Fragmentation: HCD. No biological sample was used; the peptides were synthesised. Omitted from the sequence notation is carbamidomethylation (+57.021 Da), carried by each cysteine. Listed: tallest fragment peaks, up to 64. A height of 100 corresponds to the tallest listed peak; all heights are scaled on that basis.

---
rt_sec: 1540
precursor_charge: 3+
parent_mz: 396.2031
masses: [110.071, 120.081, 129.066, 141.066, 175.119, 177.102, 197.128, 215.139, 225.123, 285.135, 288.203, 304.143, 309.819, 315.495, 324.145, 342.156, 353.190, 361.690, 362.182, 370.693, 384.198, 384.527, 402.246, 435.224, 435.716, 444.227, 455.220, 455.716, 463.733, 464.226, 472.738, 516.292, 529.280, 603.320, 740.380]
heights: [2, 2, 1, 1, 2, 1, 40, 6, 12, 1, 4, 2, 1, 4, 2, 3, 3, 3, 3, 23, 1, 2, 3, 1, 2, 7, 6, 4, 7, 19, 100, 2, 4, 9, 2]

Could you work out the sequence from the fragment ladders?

Since the precursor at m/z 396.2031 has charge 3+, its neutral mass is 1185.587 Da.

y ions in order from the C-terminus, measured from water plus a proton (19.018):
y1 175.119: +156.101 = R
y2 288.203: +113.084 = L/I
y3 402.246: +114.043 = N
y4 516.292: +114.046 = N
y5 603.320: +87.028 = S
y6 740.380: +137.060 = H
Delta (MH+ - last y): 446.21 = residues not identified by this step

The steps fix {446.21}HSNNLR, where a mass stands for residues that they leave open. Read L as L or I.

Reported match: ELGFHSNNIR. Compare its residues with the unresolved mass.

ELGF weighs 446.217, for the gap of 446.21.
Calculated mass 1185.589 Da; observed 1185.587 Da.

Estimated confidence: confident
Matched peaks: 175.12 is y1, 288.20 is y2, 402.25 is y3, 516.29 is y4, 603.32 is y5, 740.38 is y6, 370.69 is y6²⁺, 444.23 is y7²⁺, 472.74 is y8²⁺, 315.50 is y8³⁺, 529.28 is y9²⁺, 353.19 is y9³⁺, 361.69 is y6-H2O²⁺, 362.18 is y6-NH3²⁺, 435.22 is y7-H2O²⁺, 435.72 is y7-NH3²⁺, 463.73 is y8-H2O²⁺, 464.23 is y8-NH3²⁺, 225.12 is b2-H2O, 215.14 is a2, 285.14 is internal FH, 342.16 is internal GFH, 110.07 is imm. H, 120.08 is imm. F